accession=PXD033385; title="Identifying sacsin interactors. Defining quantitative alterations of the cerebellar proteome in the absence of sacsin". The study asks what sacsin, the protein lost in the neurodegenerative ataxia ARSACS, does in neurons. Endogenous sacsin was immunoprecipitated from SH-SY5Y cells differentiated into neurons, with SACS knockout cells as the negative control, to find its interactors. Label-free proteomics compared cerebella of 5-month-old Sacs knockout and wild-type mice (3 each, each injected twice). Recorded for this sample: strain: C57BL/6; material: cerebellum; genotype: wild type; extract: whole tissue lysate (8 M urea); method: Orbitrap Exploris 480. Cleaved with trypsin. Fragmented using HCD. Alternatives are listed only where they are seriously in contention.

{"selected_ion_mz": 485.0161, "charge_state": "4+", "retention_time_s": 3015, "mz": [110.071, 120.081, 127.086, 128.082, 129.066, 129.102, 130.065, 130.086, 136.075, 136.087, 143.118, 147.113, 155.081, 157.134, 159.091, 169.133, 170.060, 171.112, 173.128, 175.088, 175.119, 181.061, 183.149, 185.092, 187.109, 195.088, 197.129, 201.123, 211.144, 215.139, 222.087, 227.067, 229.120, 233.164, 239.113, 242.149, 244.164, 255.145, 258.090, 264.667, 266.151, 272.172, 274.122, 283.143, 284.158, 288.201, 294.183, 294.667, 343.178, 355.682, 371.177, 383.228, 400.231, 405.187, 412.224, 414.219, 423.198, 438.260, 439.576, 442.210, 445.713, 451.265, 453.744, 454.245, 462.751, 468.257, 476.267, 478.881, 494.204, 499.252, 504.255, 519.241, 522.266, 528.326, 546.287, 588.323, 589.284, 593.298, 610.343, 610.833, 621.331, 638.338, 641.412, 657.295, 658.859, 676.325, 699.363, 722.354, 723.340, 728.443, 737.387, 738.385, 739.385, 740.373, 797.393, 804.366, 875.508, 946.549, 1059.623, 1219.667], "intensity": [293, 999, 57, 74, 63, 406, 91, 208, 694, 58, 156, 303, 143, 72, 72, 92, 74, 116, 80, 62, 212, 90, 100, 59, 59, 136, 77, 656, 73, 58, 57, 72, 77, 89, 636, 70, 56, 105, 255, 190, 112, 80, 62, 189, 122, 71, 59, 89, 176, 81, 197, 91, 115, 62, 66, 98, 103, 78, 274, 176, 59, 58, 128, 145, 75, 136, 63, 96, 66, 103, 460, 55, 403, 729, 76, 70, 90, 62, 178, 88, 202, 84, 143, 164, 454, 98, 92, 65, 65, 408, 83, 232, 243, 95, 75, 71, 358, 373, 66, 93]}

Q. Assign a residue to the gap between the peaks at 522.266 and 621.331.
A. A residue mass of 99.068, that of valine (V), matches the observed gap of 99.065.

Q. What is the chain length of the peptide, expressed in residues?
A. The peptide has 18 residues.

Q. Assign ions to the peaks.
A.
- y1, 147.113
- y4, 528.326
- y4++, 264.667
- y5, 641.412
- y6, 728.443
- y7, 875.508
- y7++, 438.260
- y8, 946.549
- y9, 1059.623
- y11, 1219.667
- y11++, 610.343
- y12++, 658.859
- y12+++, 439.576
- b2, 239.113
- b4, 423.198
- b5, 522.266
- b6, 621.331
- y1-H2O, 129.102
- y1-NH3, 130.086
- b4-H2O, 405.187
- b5-H2O, 504.255
- int(PG-CO), 127.086
- int(PG), 155.081
- int(VP-CO), 169.133
- int(SL-CO), 173.128
- int(LP-CO), 183.149
- int(PS), 185.092
- int(SV), 187.109
- int(VP), 197.129
- int(SL), 201.123
- int(LP), 211.144
- int(PGC), 258.090
- int(PSV-H2O), 266.151
- int(GCI), 274.122
- int(PSV), 284.158
- int(PGCI), 371.177
- int(PSVV), 383.228
- int(PGCIA), 442.210
- int(PGCIAF), 589.284
- imm. H, 110.071
- imm. F, 120.081

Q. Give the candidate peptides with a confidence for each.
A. THPSVVPGCIAFSLPQRK
ID confidence: secure